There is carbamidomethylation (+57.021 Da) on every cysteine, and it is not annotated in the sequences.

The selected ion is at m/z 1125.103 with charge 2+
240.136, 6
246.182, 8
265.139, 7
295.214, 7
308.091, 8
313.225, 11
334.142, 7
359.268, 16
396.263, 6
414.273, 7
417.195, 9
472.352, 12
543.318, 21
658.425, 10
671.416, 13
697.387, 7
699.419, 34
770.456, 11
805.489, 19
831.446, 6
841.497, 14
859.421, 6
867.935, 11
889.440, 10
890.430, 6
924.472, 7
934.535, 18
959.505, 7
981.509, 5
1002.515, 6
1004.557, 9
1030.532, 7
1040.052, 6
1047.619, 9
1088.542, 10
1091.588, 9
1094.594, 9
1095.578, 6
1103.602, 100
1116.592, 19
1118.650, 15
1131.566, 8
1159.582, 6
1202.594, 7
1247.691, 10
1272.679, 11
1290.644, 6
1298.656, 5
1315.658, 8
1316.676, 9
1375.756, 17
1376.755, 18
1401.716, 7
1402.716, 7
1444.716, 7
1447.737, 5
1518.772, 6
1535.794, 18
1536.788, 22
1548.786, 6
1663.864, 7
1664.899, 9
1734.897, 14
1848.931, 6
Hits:
* KAITEK[+43.0058]CGAEAIEFGEILVK [highly likely, 90%]
PTMs: carbamylation on K6; Calculated monoisotopic mass: 2248.1773 Da; Share of listed intensity explained: 46%; Cleavages seen: 14 of 19; Source protein: Putative salivary protein (8037993, Q4PN05); Observed mass: 2248.191 Da; Order taken from the database: K1-I3, G8-A9, G15-E16, V19-K20
Matched peaks: 246.18 (y2+) | 295.21 (b3-H2O+) | 313.23 (b3+) | 334.14 (internal EFG) | 359.27 (y3+) | 396.26 (b4-H2O+) | 414.27 (b4+) | 472.35 (y4+) | 543.32 (b5+) | 658.43 (y6+) | 697.39 (b6-NH3+) | 805.49 (y7+) | 889.44 (b16++) | 934.54 (y8+) | 1002.52 (b9+) | 1047.62 (y9+) | 1116.59 (parent-NH3++) | 1118.65 (y10+) | 1131.57 (b10+) | 1202.59 (b11+) | 1247.69 (y11+) | 1298.66 (b12-NH3+) | 1315.66 (b12+) | 1375.76 (y13+) | 1376.76 (y13+ isotope) | 1444.72 (b13+) | 1518.77 (y14-NH3+) | 1535.79 (y14+) | 1536.79 (y14+ isotope)

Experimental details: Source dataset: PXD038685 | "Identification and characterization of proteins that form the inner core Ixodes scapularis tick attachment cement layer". The study's record names Ixodes scapularis and Oryctolagus cuniculus. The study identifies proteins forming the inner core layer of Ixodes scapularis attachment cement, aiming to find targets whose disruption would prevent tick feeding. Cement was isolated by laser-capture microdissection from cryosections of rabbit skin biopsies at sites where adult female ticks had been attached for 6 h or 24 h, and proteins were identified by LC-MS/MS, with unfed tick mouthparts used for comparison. Sample details: extract: urea protein extract, trypsin digest. Protein digestion was performed with trypsin. What were the spectra measured on? Q Exactive HF.